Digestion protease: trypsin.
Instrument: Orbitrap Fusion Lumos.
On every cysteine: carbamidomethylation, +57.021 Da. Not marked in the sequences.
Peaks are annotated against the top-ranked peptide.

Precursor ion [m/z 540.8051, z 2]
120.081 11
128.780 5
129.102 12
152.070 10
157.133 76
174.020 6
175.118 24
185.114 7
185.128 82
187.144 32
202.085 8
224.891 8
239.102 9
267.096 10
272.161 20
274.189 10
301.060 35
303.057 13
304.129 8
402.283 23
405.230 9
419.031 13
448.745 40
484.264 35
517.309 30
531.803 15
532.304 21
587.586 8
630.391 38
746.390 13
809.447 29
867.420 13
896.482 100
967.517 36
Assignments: {"175.118": "y1", "809.447": "y6", "405.230": "y6(2+)", "896.482": "y7", "448.745": "y7(2+)", "967.517": "y8", "484.264": "y8(2+)", "185.128": "b2", "272.161": "b3", "157.133": "a2", "531.803": "precursor-18(2+)"}
First choice: LASLEELKR, carrying a sodium ion in place of a proton (+21.982 Da) at an undetermined site 0.90